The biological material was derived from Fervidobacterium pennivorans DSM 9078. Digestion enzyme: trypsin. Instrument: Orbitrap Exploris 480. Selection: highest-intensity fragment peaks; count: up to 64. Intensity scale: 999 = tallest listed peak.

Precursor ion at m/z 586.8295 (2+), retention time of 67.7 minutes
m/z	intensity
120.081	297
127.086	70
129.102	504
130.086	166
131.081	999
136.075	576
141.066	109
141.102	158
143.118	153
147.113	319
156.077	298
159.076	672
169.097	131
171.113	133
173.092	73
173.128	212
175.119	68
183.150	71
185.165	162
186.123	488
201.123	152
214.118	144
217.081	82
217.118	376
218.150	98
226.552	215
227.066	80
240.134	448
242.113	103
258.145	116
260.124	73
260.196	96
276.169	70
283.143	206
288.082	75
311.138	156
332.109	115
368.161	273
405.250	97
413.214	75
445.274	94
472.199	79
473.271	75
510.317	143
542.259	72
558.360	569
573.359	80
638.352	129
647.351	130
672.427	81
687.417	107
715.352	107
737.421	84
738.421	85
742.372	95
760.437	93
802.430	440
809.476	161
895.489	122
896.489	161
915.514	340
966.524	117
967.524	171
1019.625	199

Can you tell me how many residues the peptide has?
Number of residues: 11.

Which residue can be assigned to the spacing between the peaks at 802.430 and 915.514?
It works out to 113.084, which fits leucine or isoleucine (L/I) (residue mass 113.084).

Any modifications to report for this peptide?
No modification to report.

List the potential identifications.
#1 GTVIDLENIAK: 0.98

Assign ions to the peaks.
129.102: y1-H2O, 130.086: y1-NH3, 131.081: a2, 141.066: b2-H2O, 147.113: y1, 159.076: b2, 201.123: y2-NH3, 218.150: y2, 240.134: b3-H2O, 258.145: b3, 445.274: y4, 802.430: y7, 915.514: y8

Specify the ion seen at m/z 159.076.
The identity of the m/z 159.076 peak is b2: the first 2 residues (GT), charge 1+.

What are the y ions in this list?
y1, y2, y4, y7 and y8.